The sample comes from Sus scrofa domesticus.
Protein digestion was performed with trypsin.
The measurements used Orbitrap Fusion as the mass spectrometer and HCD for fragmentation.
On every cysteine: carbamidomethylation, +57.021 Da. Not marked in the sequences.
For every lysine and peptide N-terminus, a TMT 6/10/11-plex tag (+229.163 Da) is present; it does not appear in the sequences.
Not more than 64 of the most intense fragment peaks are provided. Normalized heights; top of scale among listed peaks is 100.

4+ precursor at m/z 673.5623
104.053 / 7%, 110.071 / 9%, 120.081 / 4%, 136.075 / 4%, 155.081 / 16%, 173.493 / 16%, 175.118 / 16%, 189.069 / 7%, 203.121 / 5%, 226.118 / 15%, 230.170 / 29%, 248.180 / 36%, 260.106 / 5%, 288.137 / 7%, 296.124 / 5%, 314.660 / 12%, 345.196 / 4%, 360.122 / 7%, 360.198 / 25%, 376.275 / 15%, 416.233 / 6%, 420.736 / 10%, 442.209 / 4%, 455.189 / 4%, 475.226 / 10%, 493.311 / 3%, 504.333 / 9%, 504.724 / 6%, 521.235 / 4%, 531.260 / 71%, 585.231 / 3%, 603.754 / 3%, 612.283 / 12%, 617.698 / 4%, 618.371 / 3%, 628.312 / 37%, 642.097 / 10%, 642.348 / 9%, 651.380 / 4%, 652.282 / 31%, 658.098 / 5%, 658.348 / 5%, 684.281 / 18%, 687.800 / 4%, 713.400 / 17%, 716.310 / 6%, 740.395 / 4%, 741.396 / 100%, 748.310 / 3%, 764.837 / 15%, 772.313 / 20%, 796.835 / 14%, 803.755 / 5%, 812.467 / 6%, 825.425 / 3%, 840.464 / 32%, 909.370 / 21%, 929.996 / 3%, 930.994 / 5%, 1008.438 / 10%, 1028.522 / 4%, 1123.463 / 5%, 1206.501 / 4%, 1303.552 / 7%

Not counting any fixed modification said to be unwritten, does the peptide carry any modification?
Yes, specifically oxidation on M14.

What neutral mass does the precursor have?
2690.220 Da, i.e. (m/z − 1.00728) × 4.

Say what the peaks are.
175.118 [y1 +R]; 360.198 [y3 +AN]; 475.226 [y4 +D]; 612.283 [y5 +H]; 772.313 [y6 +C]; 909.370 [y7 +H]; 455.189 [y7 2+]; 1008.438 [y8 +V]; 504.724 [y8 2+]; 1123.463 [y9 +D]; 684.281 [y11 2+ +PM[Oxidation]]; 748.310 [y13 2+ +GA]; 796.835 [y14 2+ +P]; 345.196 [b1 +D]; 416.233 [b2 +A]; 531.260 [b3 +D]; 628.312 [b4 +P]; 741.396 [b5 +L]; 840.464 [b6 +V]; 1028.522 [b8 +MG]; 1206.501 [y10-CH4SO]; 1303.552 [y11-CH4SO]; 652.282 [y11-CH4SO 2+]; 716.310 [y13-CH4SO 2+]; 764.837 [y14-CH4SO 2+]; 713.400 [a5]; 812.467 [a6]; 155.081 [int(PG)]; 189.069 [int(MG)]; 226.118 [int(GAP)]; 260.106 [int(MGA)]; 288.137 [int(VMG)]; 360.122 [int(PM[Oxidation]D)]; 585.231 [int(PGAPM[Oxidation]D)]; 104.053 [imm(M)]; 110.071 [imm(H)]; 230.170 [tag ion]

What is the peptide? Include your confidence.
DADPLVMGAPGAPM[Oxidation]DVHCHDANR 0.99

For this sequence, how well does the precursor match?
The error is -0.1 ppm, given a calculated m/z of 673.5623.